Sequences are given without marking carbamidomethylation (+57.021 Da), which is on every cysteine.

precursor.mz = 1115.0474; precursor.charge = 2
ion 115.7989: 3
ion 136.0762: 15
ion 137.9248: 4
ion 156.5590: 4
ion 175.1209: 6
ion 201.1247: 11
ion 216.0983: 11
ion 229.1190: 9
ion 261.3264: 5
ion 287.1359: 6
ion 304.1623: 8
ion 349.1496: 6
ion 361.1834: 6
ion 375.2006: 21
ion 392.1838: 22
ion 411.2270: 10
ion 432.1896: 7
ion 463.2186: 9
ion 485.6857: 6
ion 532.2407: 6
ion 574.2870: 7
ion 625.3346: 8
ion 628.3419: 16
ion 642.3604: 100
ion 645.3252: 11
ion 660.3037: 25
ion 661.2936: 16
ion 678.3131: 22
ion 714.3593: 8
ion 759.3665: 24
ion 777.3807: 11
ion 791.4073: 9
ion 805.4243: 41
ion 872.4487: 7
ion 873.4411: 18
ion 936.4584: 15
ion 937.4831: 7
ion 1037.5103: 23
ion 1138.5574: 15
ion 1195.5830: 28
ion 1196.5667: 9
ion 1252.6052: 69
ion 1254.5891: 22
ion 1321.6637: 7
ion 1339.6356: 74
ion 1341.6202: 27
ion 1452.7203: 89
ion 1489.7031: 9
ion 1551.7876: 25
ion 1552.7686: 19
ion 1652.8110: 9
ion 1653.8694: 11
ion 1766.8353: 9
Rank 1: unknown

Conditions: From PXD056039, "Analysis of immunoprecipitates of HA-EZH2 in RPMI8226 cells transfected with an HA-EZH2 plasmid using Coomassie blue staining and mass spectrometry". Organism: Homo sapiens. Sample conditions: strain: RPMI8226; material: myeloma cell line immunoprecipitate; genotype: transfected with HA-EZH2 plasmid; treatment: anti-HA immunoprecipitation (bait HA-EZH2); extract: anti-HA immunoprecipitate, SDS-PAGE gel band, trypsin digest. Protein digestion was performed with trypsin. Instrument: LTQ Orbitrap, HCD.